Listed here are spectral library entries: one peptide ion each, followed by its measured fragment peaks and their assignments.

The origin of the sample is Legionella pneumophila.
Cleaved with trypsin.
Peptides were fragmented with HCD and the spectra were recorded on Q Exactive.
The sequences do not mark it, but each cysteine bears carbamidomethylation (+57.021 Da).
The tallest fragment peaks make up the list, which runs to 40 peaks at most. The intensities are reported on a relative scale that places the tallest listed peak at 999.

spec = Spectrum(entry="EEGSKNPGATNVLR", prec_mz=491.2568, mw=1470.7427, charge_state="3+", x=[102.056,129.066,129.103,136.076,155.082,167.082,175.119,193.098,195.077,212.556,213.087,216.098,226.119,231.098,241.082,271.177,273.156,288.203,302.363,387.199,387.272,405.236,414.241,484.289,501.315,513.232,602.363,609.264,625.815,627.275,655.390,673.401,712.412,730.422,764.320,781.350,809.465,827.475,852.387,941.518], i=[177,86,530,343,111,90,319,391,241,378,229,111,100,356,370,83,104,290,255,198,360,110,203,121,714,330,999,175,211,894,118,552,137,353,107,271,87,606,170,173], ion=["a1","internal GA","","","internal PG","","y1","","","","","internal TN","internal PGA","a2","b2-H2O","y2-NH3","internal GSK","y2","","internal GSKN","y3","y8-H2O^2","y8^2","y4-NH3","y4","b5-H2O","y5","","","b6-H2O","y6-H2O","y6","y7-H2O","y7","","b8-H2O","y8-H2O","y8","b9-H2O","y9"])
P(correct): 99%

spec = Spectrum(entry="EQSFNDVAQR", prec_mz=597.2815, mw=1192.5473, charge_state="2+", x=[102.055,112.087,120.081,129.066,129.102,147.076,157.108,175.119,207.113,212.103,214.581,214.588,223.071,240.098,241.082,258.108,275.150,302.361,303.177,309.119,310.103,327.130,374.214,428.193,456.187,473.283,546.267,588.310,588.793,648.346,685.326,702.353,703.267,766.351,849.421,874.442,919.426,936.453,1019.494,1037.505], i=[155,64,308,381,95,149,133,409,169,113,62,75,101,563,100,177,105,87,173,152,91,284,566,104,80,390,70,376,250,139,111,689,66,152,327,213,68,999,82,167], ion=["a1","immonium R-NH3","immonium F","","","","y1-H2O","y1","","","","","","b2-H2O","b2-NH3","b2","","","y2","","","b3-H2O","y3","","","y4","","y5","","","y6-NH3","y6","b6-H2O","","y7","","y8-NH3","y8","",""])
P(correct): 99%